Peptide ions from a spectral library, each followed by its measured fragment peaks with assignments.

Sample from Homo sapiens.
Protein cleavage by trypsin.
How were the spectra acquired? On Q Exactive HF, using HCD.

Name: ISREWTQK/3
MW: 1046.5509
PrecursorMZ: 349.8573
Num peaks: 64
74.061 3 y1++
84.045 8 Imm-E-H2O
84.082 22 Imm-K-NH3
86.097 100 Imm-L/I
101.072 9 Imm-Q
104.054 6
117.103 6
120.081 9
129.103 27 y1-H2O
130.066 12
130.087 10 y1-NH3
140.107 16
141.102 5
147.113 14 y1
157.134 4
169.097 3
172.115 2
175.120 9
203.140 23
211.106 2
217.138 4
227.112 3
228.135 3
230.112 2
240.135 5
244.139 2
257.160 3 y2-H2O
258.146 6 y2-NH3
288.204 5
291.690 4
303.218 2
313.684 5
314.182 2
322.675 3
332.711 9
333.208 3
356.707 2
373.183 3 internal SRE
376.215 3 y3
385.256 5
424.217 2 y6++
437.208 2
450.217 2
458.736 5 y7-H2O++
459.229 8 y7-NH3++
467.742 62 y7++
472.326 20
513.234 2
529.310 8
531.258 4
559.265 6 internal SREW
583.345 3
600.384 19
616.286 3
632.302 3
642.299 7
643.286 2
660.312 10
677.321 2
760.371 3
761.339 2
788.371 8
789.365 6
806.354 3
Conf.: 0.90

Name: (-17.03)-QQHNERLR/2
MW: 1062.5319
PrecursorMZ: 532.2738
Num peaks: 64
84.082 25
110.072 20 Imm-H
112.087 7 Imm-R-NH3
113.071 5
129.067 4
129.103 14
130.086 4
130.097 4
133.062 6
133.198 4
140.107 39
147.112 8
157.109 4 y1-H2O
158.092 4 y1-NH3
175.119 45 y1
217.911 4
240.098 4 b2
242.148 5
255.146 4
272.133 5
275.171 6
288.203 8 y2
331.233 6
349.161 8 a3
367.197 4
377.157 13 b3
382.711 4
385.208 6
388.257 9
388.673 6 b6++
404.218 16 y6-NH3++
412.728 12 y6++
427.276 4 y3-NH3
444.302 8 y3
463.204 6 a4
475.282 4
479.805 7
484.288 75
491.199 7 b4
493.293 6
502.260 17
502.754 7
511.266 12
513.299 5
514.753 6
515.246 21
523.269 16 precursor-H2O++
523.761 100 precursor-NH3++
526.306 7
526.638 4
556.322 9 y4-NH3
620.243 10 b5
637.320 9
670.362 20 y5-NH3
696.399 4
724.905 6
733.910 7
742.414 5
776.346 8 b6
777.333 4
861.425 7
889.421 7 b7
906.450 6
907.440 9
Conf.: 0.99

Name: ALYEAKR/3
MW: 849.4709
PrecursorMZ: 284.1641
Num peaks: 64
70.066 10
72.082 9
74.061 3
84.045 3 Imm-E-H2O
84.082 16 Imm-K-NH3
86.097 100 Imm-L/I
86.103 2
89.060 4
102.055 4 Imm-E
103.040 4
110.072 6
112.087 2 Imm-R-NH3
114.092 4
119.049 2
120.081 12
123.117 2
126.092 2
129.103 16
130.087 3
133.086 2
136.076 92 Imm-Y
140.108 3
147.113 2
154.087 2
157.134 47 a2
166.159 4
175.120 26 y1
184.134 6
185.129 5 b2
187.630 5 y3++
200.138 2 internal AK
202.089 4
202.108 67
220.638 2
221.102 4
233.122 3
234.178 16
243.146 10 y4-H2O++
248.128 2
249.161 18 internal LY-CO
252.151 3 y4++
265.119 21 internal YE-CO
265.152 2
266.143 2
266.181 4
267.095 2
267.123 8
267.171 2
272.172 2
277.154 4 internal LY
293.114 9 internal YE
302.199 2
303.214 6 y2
303.255 3
315.672 5
325.168 3 y5-NH3++
333.683 41 y5++
357.224 2 y3-NH3
374.252 46 y3
390.225 6 y6++
418.241 3
485.284 4 y4-H2O
503.295 55 y4
666.358 13 y5
Conf.: 0.99

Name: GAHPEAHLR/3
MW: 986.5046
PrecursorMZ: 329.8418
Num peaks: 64
70.066 47 Imm-P
72.082 17
84.082 34
86.097 53 Imm-L/I
98.985 50
101.072 17 a2
103.123 4
110.072 100 Imm-H
114.092 15
116.071 52
129.066 4 b2
129.103 25
130.087 8
133.076 10
140.107 12
143.118 5
147.113 10
158.093 5 y1-NH3
171.114 3
174.993 15
175.119 28 y1
176.989 9
181.109 4 internal AH-CO
183.114 5
187.145 16
192.077 4
199.109 11 internal PE-CO
199.181 14
209.104 10 internal AH
213.135 12 y3++
215.139 23
217.119 4
222.656 14
227.103 13 internal PE
235.119 4 internal HP
244.167 5
246.182 3
248.114 13 b3-H2O
248.653 8 y4++
266.125 12 b3
287.156 19 y7+++
288.203 20 y2
294.665 5
298.141 4 internal PEA
304.165 5
312.197 5
318.164 6
320.724 10
343.690 4
361.701 37 y6++
421.223 5 y7-H2O++
425.262 10 y3
430.233 3 y7++
432.221 22
437.761 6
451.270 6
489.279 8
496.300 26 y4
529.373 7
545.304 6
560.318 5
625.343 24 y5
659.385 5
722.395 8 y6
Conf.: 0.99

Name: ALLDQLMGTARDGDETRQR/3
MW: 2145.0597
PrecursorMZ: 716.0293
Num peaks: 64
157.134 100 a2
175.120 34 y1
185.129 74 b2
215.139 14
216.871 9
242.151 8 internal QL
280.667 30 y4++
286.176 14
298.214 13 b3
303.225 9
342.203 8 internal LLD
345.190 46 y5++
357.179 16 internal LDQ
401.205 12
431.214 86 y7++
497.792 12
501.223 9
572.620 10
572.945 23
578.618 60
616.960 11 y16+++
648.980 10
654.657 70 y17+++
672.325 20 y12-H2O++
672.821 24 y12-NH3++
681.336 33 y12++
689.371 17 y5
692.353 37 y18+++
710.041 24
710.358 27 precursor-NH3+++
730.429 15
737.849 18 y13-H2O++
738.345 32 y13-NH3++
746.850 43 y13++
794.389 17 y14-H2O++
794.884 21 y14-NH3++
803.391 30 y14++
829.487 15
845.411 9
846.892 9
849.914 17
858.420 25 y15-H2O++
858.917 41 y15-NH3++
861.419 9 y7
867.428 39 y15++
894.927 16
903.431 14
907.422 19
909.017 12
915.932 32 y16-H2O++
916.430 60 y16-NH3++
924.940 84 y16++
951.990 14
963.475 12
972.479 35 y17-H2O++
972.973 47 y17-NH3++
981.482 46 y17++
995.484 14
1029.608 12
1144.644 36
1273.585 9
1285.665 29 b12
1457.706 17 b14
1458.728 11
Conf.: 0.99

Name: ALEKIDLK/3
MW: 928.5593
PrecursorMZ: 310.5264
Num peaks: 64
70.066 7
72.082 2
74.061 1 y1++
81.266 2
81.273 1
84.045 3 Imm-E-H2O
84.082 30 Imm-K-NH3
86.097 100 Imm-L/I
101.060 4
101.108 3 Imm-K
102.056 4 Imm-E
104.053 1
110.072 2
123.081 2
129.103 58 y1-H2O
130.087 14 y1-NH3
140.107 3
147.113 28 y1
157.134 44 a2
159.092 2
175.119 4
185.129 7 b2
195.114 2
199.108 1
201.123 2 internal ID-CO
215.140 10 internal LE-CO
216.372 3
222.124 3
229.118 2 internal ID
240.135 17 internal EK-H2O
242.187 5 y2-H2O
243.135 5 internal LE
258.145 2 internal EK
260.197 43 y2
271.164 4
292.192 2
293.095 3
293.188 2
300.191 2 y5-NH3++
303.230 3
308.705 2 y5++
313.708 2
327.705 2
335.209 5
353.219 5 internal LEK-H2O
355.162 5
357.214 6 y3-H2O
364.222 19 y6-H2O++
371.228 2 internal LEK
373.224 3 y6++
375.225 10 y3
385.209 2
429.772 4 y7++
442.303 2
468.246 13
470.297 2 y4-H2O
486.257 6 internal EKID
488.309 12 y4
553.332 2
581.334 2
599.336 6
616.403 9 y5
727.431 2 y6-H2O
745.442 5 y6
Conf.: 0.99